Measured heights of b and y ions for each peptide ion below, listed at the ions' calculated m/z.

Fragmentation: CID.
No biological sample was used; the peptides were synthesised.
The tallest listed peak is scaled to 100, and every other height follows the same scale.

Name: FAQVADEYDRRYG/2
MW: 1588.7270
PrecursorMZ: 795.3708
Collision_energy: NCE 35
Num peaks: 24
347.171 10 b3
395.204 16 y3
415.201 9 y6^2
446.240 8 b4
479.723 56 y7^2
517.277 5 b5
537.236 7 y8^2
551.305 100 y4
572.755 3 y9^2
598.273 2 b10^2
622.289 6 y10^2
632.304 16 b6
666.332 10 y5
676.323 18 b11^2
686.318 10 y11^2
721.837 5 y12^2
757.855 10 b12^2
761.346 13 b7
829.395 5 y6
924.410 5 b8
958.438 26 y7
1039.437 19 b9
1073.465 3 y8
1144.502 2 y9

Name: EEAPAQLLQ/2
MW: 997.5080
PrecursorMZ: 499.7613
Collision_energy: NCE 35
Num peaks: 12
147.076 21 y1
259.092 2 b2
260.160 19 y2
330.130 11 b3
373.245 63 y3
427.182 20 b4
572.340 3 y5
626.278 70 b6
669.393 39 y6
739.362 25 b7
740.430 12 y7
852.446 100 b8

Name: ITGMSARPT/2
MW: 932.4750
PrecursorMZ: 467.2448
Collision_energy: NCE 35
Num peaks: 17
215.139 31 b2
217.118 12 y2
272.160 4 b3
359.189 2 b7^2
360.179 2 y7^2
373.219 7 y3
403.201 13 b4
407.716 11 b8^2
410.703 9 y8^2
444.257 20 y4
490.233 4 b5
531.289 44 y5
561.270 3 b6
662.329 6 y6
717.371 18 b7
719.350 100 y7
820.398 12 y8

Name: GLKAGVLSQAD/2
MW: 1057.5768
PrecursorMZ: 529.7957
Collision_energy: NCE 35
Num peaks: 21
171.113 3 b2
205.082 14 y2
299.208 8 b3
320.213 1 b7^2
333.140 9 y3
363.729 1 b8^2
370.245 15 b4
420.173 49 y4
427.266 22 b5
444.743 15 y9^2
463.277 100 b10^2
501.285 10 y10^2
533.257 1 y5
632.325 11 y6
639.419 67 b7
689.346 12 y7
726.451 24 b8
760.384 40 y8
854.509 36 b9
888.479 21 y9
925.547 8 b10

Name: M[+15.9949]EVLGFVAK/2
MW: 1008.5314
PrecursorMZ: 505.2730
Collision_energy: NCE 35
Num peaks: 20
147.113 2 y1
218.150 6 y2
232.647 2 y4^2
261.158 5 y5^2
277.085 24 b2
317.218 7 y3
317.700 4 y6^2
367.234 2 y7^2
376.154 65 b3
431.755 5 y8^2
464.287 11 y4
489.238 19 b4
521.308 59 y5
546.259 4 b5
634.392 100 y6
693.328 9 b6
733.461 63 y7
792.396 7 b7
862.503 8 y8
863.433 10 b8

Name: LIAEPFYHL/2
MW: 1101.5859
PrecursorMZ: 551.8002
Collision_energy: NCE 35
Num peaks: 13
227.175 27 b2
298.213 8 b3
338.676 3 y5^2
427.255 25 b4
438.716 2 y7^2
486.253 6 b8^2
495.258 3 y8^2
524.308 1 b5
676.345 54 y5
805.388 10 y6
834.440 1 b7
876.425 100 y7
989.509 1 y8

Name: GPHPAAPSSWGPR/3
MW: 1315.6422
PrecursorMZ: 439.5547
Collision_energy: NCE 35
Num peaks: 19
258.140 22 y4^2
266.137 6 b6^2
272.172 17 y2
292.140 11 b3
301.656 22 y5^2
314.664 22 b7^2
329.193 100 y3
358.180 22 b8^2
393.698 56 y7^2
401.696 50 b9^2
460.230 6 b5
494.735 72 b10^2
515.273 61 y4
523.246 17 b11^2
531.267 72 b6
602.305 17 y5
689.337 11 y6
715.352 11 b8
802.384 11 b9

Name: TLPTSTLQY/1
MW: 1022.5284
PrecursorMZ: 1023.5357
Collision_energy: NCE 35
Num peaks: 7
500.271 6 b5
524.271 1 y4
601.319 5 b6
611.304 3 y5
714.403 12 b7
809.404 100 y7
842.462 18 b8

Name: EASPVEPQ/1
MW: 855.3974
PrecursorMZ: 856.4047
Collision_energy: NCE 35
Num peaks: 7
244.129 7 y2
373.172 4 y3
484.240 2 b5
569.293 39 y5
613.283 100 b6
656.325 15 y6
710.336 2 b7

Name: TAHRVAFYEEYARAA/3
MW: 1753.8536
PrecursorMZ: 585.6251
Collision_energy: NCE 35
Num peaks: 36
233.630 3 b4^2
276.150 7 y5^2
283.164 10 b5^2
310.151 7 b3
317.193 18 y3
318.682 24 b6^2
340.672 6 y6^2
388.230 61 y4
392.217 31 b7^2
405.193 4 y7^2
466.252 10 b4
473.748 77 b8^2
486.725 15 y8^2
538.270 70 b9^2
551.294 100 y5
560.259 21 y9^2
565.320 23 b5
595.777 4 y10^2
602.791 94 b10^2
636.358 31 b6
645.312 4 y11^2
680.336 85 y6
684.323 51 b11^2
719.841 25 b12^2
723.362 28 y12^2
783.426 52 b7
791.892 73 y13^2
797.892 21 b13^2
809.379 52 y7
827.410 6 y14^2
833.410 24 b14^2
946.489 15 b8
972.442 18 y8
1075.532 6 b9
1119.510 8 y9
1204.575 3 b10